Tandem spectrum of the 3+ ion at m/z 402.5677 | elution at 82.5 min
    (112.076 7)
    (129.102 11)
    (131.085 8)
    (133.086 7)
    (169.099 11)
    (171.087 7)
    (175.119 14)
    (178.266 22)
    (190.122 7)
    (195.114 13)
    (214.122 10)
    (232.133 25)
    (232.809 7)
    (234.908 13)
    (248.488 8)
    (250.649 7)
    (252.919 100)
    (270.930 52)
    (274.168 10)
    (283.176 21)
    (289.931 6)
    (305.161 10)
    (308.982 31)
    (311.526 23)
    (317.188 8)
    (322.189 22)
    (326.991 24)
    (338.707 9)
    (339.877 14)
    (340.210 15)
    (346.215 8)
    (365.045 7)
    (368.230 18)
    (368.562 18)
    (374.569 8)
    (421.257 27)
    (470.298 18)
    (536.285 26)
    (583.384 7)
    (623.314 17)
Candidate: KIIDISDVFR
Confidence: confident
Not ruled out: n/a
Monoisotopic mass: 1204.6816 Da | Bond coverage: 6 of 9 | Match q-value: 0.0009 | Observed mass: 1204.681 Da | Residues whose order the peaks leave open: K1-D4
Marked peaks: 175.119 = y1, 322.189 = y2, 421.257 = y3, 536.285 = y4, 623.314 = y5, 470.298 = b4, 583.384 = b5, 305.161 = y2-NH3

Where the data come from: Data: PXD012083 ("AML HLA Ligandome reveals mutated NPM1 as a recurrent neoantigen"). The sample material stems from Homo sapiens. Conditions of this sample: clinical group: acute myeloid leukemia; extract: HLA-bound peptides (immunoprecipitation). Sample preparation did not include digestion with a protease. Tandem mass spectra were obtained by HCD.